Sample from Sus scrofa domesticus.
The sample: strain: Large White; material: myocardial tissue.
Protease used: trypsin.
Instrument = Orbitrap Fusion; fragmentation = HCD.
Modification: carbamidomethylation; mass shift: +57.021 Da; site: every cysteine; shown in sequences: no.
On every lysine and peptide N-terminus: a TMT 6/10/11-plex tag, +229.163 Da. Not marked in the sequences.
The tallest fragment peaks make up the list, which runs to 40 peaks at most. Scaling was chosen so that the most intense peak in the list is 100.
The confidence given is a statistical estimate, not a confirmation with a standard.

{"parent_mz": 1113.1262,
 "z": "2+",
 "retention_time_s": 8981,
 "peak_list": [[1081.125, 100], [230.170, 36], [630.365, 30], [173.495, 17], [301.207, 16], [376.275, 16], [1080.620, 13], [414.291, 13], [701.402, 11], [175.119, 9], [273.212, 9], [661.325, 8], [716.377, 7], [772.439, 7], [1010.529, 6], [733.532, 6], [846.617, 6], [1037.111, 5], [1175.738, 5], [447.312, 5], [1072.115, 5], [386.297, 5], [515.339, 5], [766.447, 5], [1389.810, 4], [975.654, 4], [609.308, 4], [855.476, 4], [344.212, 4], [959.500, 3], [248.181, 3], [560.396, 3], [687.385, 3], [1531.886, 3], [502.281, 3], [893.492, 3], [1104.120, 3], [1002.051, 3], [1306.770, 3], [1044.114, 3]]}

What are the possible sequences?
AITDAAM(ox)MAEELKK
Confidence in the match: 90%
Close rivals: AITDAAMM(ox)AEELKK, probability 10%
The site of the modification is ambiguous.

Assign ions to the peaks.
376.275: y(1), 733.532: y(2), 846.617: y(3), 975.654: y(4), 1175.738: y(6), 1306.770: y(7), 301.207: b(1), 414.291: b(2), 515.339: b(3), 630.365: b(4), 701.402: b(5), 772.439: b(6), 1389.810: y(8)-CH4SO, 1531.886: y(10)-CH4SO, 855.476: b(7)-CH4SO, 273.212: a(1), 386.297: a(2), 1081.125: p-CH4SO^2, 1104.120: p-H2O^2, 230.170: intact tag